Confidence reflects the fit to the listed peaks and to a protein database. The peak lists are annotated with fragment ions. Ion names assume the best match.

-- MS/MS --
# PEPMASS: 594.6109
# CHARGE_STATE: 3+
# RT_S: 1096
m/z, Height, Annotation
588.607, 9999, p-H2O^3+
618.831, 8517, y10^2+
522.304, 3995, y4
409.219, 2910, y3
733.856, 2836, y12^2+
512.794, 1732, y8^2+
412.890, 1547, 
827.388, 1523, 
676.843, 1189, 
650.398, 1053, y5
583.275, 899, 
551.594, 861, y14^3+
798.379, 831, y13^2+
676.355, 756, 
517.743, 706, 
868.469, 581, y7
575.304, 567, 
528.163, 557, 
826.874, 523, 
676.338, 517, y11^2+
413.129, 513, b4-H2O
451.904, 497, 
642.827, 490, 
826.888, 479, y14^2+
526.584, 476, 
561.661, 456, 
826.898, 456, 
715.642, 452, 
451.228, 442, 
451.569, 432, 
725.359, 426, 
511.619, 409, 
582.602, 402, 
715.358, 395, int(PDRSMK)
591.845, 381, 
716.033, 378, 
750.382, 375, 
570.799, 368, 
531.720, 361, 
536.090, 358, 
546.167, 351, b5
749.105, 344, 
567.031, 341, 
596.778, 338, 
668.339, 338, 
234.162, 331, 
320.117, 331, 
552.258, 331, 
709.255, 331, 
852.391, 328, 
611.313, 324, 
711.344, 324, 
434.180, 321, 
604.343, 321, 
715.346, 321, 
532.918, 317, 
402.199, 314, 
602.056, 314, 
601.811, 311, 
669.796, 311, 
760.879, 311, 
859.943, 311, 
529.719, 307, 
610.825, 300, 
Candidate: EGEDDPDRSMKLSFR (confidence 99%)
PTMs: none
Calculated monoisotopic mass: 1780.8050 Da
Backbone bonds with an ion: 10 of 14
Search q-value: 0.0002
From protein: Chromogranin-A (Chga, P26339)
Protein's organism: Mus musculus

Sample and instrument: This one is from Mus musculus. The sample: material: pancreas; extract: endogenous peptide extract. Proteolytic digestion was not part of the sample preparation. The measurements were made on timsTOF HT.